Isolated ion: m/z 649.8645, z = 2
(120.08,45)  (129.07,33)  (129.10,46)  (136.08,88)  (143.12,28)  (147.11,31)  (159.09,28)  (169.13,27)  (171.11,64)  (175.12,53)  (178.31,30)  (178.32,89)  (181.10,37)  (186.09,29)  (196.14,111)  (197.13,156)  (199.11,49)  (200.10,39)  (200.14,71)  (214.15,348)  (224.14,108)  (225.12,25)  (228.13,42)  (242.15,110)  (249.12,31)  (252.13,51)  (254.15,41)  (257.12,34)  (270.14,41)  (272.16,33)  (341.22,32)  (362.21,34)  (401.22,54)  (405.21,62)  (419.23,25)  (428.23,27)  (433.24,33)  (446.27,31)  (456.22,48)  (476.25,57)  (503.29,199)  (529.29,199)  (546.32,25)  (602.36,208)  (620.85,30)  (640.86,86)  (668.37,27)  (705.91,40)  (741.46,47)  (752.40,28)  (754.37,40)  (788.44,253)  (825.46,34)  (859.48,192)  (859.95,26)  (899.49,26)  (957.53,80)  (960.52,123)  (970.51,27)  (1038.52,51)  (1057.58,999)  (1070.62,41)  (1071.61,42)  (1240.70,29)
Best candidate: QLPTAWVGSLAR, 0.99
Chemical formula: C59H95N17O16
Share of listed intensity explained: 64%
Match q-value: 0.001
Order not shown by the fragments: Q1-L2, S9-A11
Peak assignments: 159.09 Imm-W, 171.11 int. PT-CO, 175.12 y1, 181.10 int. PT-H2O, 199.11 int. PT, 214.15 a2, 224.14 b2-H2O, 225.12 b2-NH3, 242.15 b2, 252.13 int. PTA-H2O, 254.15 int. SLA-H2O, 270.14 int. PTA, 272.16 int. SLA, 446.27 y4, 456.22 int. PTAW, 503.29 y5, 529.29 y10++, 602.36 y6, 640.86 prec-H2O++, 788.44 y7, 859.48 y8, 960.52 y9, 1057.58 y10

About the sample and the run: Experimental condition: organism: Homo sapiens; method: Orbitrap Fusion Lumos, trypsin digest, EThcD. Protease for the digest: trypsin. Ions fragmented via HCD.